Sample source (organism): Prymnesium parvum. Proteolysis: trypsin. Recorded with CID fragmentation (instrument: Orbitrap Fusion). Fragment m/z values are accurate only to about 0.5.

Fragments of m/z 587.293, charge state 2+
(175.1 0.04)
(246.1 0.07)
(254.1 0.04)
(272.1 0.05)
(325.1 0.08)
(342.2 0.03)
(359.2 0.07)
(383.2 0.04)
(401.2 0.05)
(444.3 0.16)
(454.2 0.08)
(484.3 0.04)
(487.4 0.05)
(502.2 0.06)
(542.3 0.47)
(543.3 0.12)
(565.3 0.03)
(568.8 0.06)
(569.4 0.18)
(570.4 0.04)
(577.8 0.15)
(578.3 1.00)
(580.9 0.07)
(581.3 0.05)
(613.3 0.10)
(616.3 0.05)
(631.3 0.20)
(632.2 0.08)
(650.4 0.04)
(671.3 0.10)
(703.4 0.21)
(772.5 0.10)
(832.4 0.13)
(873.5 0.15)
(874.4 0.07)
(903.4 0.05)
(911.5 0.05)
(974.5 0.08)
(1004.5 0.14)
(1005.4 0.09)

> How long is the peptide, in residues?
A total of 11 residues.

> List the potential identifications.
QAAAESEQLAR - 99%

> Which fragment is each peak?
{"175.1": "y1", "246.1": "y2", "359.2": "y3", "487.4": "y4", "616.3": "y5", "703.4": "y6", "832.4": "y7", "903.4": "y8", "974.5": "y9", "254.1": "b3-NH3", "325.1": "b4-NH3", "454.2": "b5-NH3", "911.5": "b9-NH3", "578.3": "p-H2O²⁺"}